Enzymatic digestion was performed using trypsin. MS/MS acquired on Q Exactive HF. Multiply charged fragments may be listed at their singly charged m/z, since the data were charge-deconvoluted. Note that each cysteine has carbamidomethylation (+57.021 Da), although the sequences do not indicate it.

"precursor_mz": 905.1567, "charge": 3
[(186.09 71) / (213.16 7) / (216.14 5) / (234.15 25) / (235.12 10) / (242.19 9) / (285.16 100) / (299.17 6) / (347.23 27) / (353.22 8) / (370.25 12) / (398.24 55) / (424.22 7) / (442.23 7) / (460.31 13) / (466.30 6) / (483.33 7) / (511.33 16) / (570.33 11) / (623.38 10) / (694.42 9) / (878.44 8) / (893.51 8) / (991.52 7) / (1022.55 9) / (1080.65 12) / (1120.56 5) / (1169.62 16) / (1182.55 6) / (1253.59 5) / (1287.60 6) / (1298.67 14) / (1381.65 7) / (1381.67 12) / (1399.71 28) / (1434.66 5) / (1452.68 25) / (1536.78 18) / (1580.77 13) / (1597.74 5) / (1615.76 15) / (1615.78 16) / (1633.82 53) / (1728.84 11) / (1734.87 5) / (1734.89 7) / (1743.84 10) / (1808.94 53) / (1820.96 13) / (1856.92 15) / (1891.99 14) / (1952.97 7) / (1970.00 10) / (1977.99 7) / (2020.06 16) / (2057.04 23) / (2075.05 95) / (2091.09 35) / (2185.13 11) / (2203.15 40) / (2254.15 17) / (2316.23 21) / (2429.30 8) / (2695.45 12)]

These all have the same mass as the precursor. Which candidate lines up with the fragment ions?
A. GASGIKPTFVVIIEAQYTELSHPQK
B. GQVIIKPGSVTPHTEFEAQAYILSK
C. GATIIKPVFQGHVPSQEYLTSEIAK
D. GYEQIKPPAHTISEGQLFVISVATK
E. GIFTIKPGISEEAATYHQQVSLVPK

B

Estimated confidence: 99%
Assigned peaks: b3 = 285.16, y19 = 2075.05, b2 = 186.09, b4 = 398.24, y14 = 1633.82, y20 = 2203.15, b20 = 2091.09, y12 = 1399.71, y3 = 347.23, y2 = 234.15, y19-H2O = 2057.04, y21 = 2316.23, y13 = 1536.78, b21 = 2254.15, y10 = 1169.62, b5 = 511.33, b19 = 2020.06, y11 = 1298.67, b18 = 1891.99, b17 = 1820.96, y4 = 460.31, b11 = 1080.65, a4 = 370.25, y20-H2O = 2185.13, int. PH = 235.12, y5 = 623.38, y9 = 1022.55, y6 = 694.42, int. IK = 242.19, y8 = 893.51, y22 = 2429.30, int. VI = 213.16, a5 = 483.33, int. PGSVT = 442.23, y18 = 1977.99, y15 = 1734.87, y2-H2O = 216.14